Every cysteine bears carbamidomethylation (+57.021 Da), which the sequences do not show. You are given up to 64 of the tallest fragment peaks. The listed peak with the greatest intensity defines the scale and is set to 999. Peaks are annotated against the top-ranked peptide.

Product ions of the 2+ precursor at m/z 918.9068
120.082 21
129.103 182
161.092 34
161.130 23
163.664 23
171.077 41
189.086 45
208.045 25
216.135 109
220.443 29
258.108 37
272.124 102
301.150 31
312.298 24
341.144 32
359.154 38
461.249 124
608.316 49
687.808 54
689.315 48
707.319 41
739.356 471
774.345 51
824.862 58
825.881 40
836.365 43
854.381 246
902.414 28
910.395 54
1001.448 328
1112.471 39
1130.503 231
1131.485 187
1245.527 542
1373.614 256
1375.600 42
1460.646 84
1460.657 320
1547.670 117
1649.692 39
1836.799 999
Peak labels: 461.249: y4, 608.316: y5 +F, 739.356: y6 +M, 854.381: y7 +D, 1001.448: y8 +F, 1130.503: y9 +E, 1245.527: y10 +D, 1373.614: y11 +K, 1460.646: y12 +S, 1547.670: y13 +S, 774.345: y13++, 824.862: y14++ +T, 189.086: b2 +TS, 707.319: b7, 836.365: b8 +E, 1112.471: y9-H2O, 171.077: b2-H2O, 272.124: b3-H2O, 359.154: b4-H2O, 689.315: b7-H2O, 161.092: a2, 910.395: precursor-NH3++, 1836.799: precursor, 216.135: internal SK, 120.082: Imm-F
Ranked matches: {"TSTSSKDEFDMFAQSR": "99%"}
PTMs: none
Neutral mass: 1835.799 Da

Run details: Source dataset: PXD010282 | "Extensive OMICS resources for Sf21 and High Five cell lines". The study's record names Spodoptera frugiperda and Trichoplusia ni. Conditions of this sample: strain: High Five; material: cells; extract: tryptic peptides, high pH reversed-phase prefractionated; method: MaxQuant Andromeda peak list, HCD FTMS. The protein sample was treated with trypsin for digestion. Note that fragments of known charge are reported as if singly charged.